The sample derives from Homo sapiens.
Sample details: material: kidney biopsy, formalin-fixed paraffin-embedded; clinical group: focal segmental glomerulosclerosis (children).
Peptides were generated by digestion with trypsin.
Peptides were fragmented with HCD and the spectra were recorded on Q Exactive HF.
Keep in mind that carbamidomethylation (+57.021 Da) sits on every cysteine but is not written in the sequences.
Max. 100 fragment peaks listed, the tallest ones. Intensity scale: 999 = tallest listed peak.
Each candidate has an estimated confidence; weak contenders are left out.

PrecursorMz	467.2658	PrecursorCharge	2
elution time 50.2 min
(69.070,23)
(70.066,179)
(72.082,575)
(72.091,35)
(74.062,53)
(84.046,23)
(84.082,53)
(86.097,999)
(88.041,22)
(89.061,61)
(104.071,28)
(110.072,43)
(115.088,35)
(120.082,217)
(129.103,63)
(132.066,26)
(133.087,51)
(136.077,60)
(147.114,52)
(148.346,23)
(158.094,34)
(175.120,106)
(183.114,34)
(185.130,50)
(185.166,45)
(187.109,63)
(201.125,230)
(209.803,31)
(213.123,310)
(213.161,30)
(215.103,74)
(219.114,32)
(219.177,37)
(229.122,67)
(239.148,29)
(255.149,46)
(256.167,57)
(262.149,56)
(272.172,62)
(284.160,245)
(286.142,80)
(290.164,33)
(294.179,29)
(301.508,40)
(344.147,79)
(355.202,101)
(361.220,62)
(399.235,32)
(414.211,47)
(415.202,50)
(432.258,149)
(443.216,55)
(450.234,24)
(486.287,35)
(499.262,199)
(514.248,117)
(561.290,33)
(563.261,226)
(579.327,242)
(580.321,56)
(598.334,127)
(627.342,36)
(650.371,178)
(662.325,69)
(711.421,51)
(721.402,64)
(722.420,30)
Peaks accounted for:
* 175.120 = y1+
* 262.149 = y2+
* 361.220 = y3+
* 432.258 = y4+
* 579.327 = y5+
* 290.164 = y5++
* 650.371 = y6+
* 721.402 = y7+
* 213.123 = b2+
* 284.160 = b3+
* 355.202 = b4+
* 158.094 = y1-NH3+
* 185.130 = a2+
* 256.167 = a3+
* 187.109 = internal VS
* 219.114 = internal AF
* 72.082 = V immonium
* 86.097 = L/I immonium
* 120.082 = F immonium
Rank 1: [+27.9949]-LAAAFAVSR
How sure: probable
PTMs: formylation on the N-terminus
Chemical formula: C42H68N12O12
Precursor error: +9.7 ppm
Matched intensity: 55%
Cleavages seen: 7 of 8
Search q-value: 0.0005
Source protein: Trifunctional enzyme subunit beta, mitochondrial (HADHB, P55084)
Stretches of unproven order: L1-A2